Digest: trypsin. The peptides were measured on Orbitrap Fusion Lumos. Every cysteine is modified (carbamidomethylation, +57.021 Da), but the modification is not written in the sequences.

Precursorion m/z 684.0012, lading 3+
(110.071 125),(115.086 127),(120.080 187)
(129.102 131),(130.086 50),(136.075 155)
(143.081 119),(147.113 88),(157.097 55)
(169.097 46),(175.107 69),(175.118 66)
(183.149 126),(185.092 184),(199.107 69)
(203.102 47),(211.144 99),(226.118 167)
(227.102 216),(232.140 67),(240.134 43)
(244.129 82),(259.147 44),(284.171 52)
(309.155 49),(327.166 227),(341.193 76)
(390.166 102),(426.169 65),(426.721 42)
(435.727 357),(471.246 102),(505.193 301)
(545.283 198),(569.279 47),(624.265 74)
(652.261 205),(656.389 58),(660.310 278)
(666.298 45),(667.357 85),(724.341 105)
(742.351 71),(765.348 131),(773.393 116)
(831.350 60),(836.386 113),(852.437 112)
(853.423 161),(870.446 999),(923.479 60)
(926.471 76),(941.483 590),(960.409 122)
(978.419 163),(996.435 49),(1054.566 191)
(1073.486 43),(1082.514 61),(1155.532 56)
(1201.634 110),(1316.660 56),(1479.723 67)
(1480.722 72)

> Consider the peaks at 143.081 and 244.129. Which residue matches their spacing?
Gap 101.048: threonine (T), residue mass 101.048.

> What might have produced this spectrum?
AATTPEYDFIAPIDGFGHK [99%]

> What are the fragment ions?
110.071 = Imm-H; 115.086 = a2; 120.080 = Imm-F; 129.102 = y1-H2O; 130.086 = y1-NH3; 136.075 = Imm-Y; 143.081 = b2; 147.113 = y1; 169.097 = internal-AP; 175.107 = internal-TT-CO; 183.149 = internal-PI-CO; 185.092 = internal-TT-H2O; 199.107 = internal-TP; 203.102 = internal-TT; 211.144 = internal-PI; 226.118 = b3-H2O; 227.102 = internal-PE; 244.129 = b3; 284.171 = y2; 327.166 = b4-H2O; 341.193 = y3; 390.166 = internal-PEY; 426.169 = internal-YDF; 426.721 = y8-H2O 2+; 435.727 = y8 2+; 471.246 = y9 2+; 505.193 = internal-PEYD; 545.283 = y5; 652.261 = internal-PEYDF; 660.310 = y6; 765.348 = internal-PEYDFI; 773.393 = y7; 831.350 = b8-H2O; 852.437 = y8-H2O; 870.446 = y8; 923.479 = y9-H2O; 941.483 = y9; 978.419 = b9-H2O; 996.435 = b9; 1054.566 = y10; 1201.634 = y11; 1316.660 = y12; 1479.723 = y13; 1480.722 = y13 isotope

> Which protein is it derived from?
DUF1015 domain-containing protein (CTM62_02790, A0A2D3L5B7), residues 165 to 183 (not unique: other genes encoding it, 5).

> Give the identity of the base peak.
It is y8 at m/z 870.446: the last 8 residues (PIDGFGHK), charge 1+.